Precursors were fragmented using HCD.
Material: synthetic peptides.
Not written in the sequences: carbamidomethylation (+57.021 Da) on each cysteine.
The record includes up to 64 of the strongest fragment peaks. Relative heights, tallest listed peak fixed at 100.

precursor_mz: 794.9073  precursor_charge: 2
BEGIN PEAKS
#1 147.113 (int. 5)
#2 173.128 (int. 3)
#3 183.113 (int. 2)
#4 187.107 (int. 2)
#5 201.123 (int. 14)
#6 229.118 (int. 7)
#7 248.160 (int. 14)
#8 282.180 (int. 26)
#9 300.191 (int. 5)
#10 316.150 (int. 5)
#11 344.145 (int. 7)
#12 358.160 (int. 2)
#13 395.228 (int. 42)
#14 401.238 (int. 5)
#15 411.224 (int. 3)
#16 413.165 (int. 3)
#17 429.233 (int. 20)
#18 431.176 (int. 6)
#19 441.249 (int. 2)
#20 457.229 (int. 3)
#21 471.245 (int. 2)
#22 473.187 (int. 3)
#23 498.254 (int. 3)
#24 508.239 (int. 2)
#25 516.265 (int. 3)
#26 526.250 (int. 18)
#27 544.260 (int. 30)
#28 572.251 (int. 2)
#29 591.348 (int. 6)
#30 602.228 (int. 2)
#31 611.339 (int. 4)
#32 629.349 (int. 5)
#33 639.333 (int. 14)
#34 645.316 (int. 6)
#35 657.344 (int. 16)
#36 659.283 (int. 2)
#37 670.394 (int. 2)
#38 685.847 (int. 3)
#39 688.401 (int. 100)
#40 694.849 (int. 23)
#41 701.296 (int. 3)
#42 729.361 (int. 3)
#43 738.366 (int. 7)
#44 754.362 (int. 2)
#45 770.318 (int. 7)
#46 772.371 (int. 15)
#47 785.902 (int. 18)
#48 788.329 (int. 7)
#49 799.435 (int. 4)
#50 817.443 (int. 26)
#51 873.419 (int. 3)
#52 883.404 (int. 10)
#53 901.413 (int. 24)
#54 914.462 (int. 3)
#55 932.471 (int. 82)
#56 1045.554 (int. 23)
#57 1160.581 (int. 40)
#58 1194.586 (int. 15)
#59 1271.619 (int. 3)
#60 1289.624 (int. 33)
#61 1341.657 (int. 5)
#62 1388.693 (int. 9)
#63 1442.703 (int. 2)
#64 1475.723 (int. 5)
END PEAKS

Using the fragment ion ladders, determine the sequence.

The precursor at m/z 794.9073 with charge 2+ has a neutral mass of 1587.800 Da.

y ladder, read from the C-terminal end, beginning with water plus a proton (19.018):
y1 147.113: +128.095 = K
y2 248.160: +101.047 = T
y3 395.228: +147.068 = F
y5 591.348: +196.120 = a gap that could be P + V
y6 688.401: +97.053 = P
y7 817.443: +129.042 = E
y8 932.471: +115.028 = D
y9 1045.554: +113.083 = L/I
y10 1160.581: +115.027 = D
y11 1289.624: +129.043 = E
y12 1388.693: +99.069 = V
y13 1475.723: +87.030 = S
Remaining mass between the last y ion and MH+: 113.08 = L/I

b ions in order from the N-terminus, measured from a proton (1.007):
b2 201.123: +200.116 = a gap that could be L/I + S, or T + V
b3 300.191: +99.068 = V
b4 429.233: +129.042 = E
b5 544.260: +115.027 = D
b6 657.344: +113.084 = L/I
b7 772.371: +115.027 = D
b8 901.413: +129.042 = E
b(n) 1194.586: +293.173 = a gap that could be H + R
b(n) 1341.657: +147.071 = F
b(n) 1442.703: +101.046 = T
Gap from the last b ion to MH+ - H2O: 128.09 = K

What the steps support is LSVEDLDEP<196.120>FTK; they leave the rest open. L = Leu or Ile.

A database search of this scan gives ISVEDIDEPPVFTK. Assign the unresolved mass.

196.120 = PV (calculated 196.121)
The peptide's calculated mass is 1587.803 Da.

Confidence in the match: almost certain, 99%
Labelled peaks:
mz,ion
147.113,y1
173.128,a2
183.113,b2-H2O
187.107,internal SV
201.123,b2
229.118,internal VE
248.160,y2
282.180,b3-H2O
300.191,b3
316.150,internal SVE
344.145,internal VED
358.160,internal EDI
395.228,y3
401.238,a4
411.224,b4-H2O
429.233,b4
431.176,internal SVED
441.249,internal PPVF
457.229,internal VEDI
473.187,internal EDID
516.265,a5
526.250,b5-H2O
544.260,b5
591.348,y5
629.349,a6
639.333,b6-H2O
645.316,y11++
657.344,b6
670.394,y6-H2O
685.847,y12-H2O++
688.401,y6
694.849,y12++
729.361,y13-H2O++
738.366,y13++
754.362,b7-H2O
772.371,b7
785.902,prec-H2O++
799.435,y7-H2O
817.443,y7
873.419,a8
883.404,b8-H2O
901.413,b8
914.462,y8-H2O
932.471,y8
1045.554,y9
1160.581,y10
1194.586,b11
1271.619,y11-H2O
1289.624,y11
1341.657,b12
1388.693,y12
1442.703,b13
1475.723,y13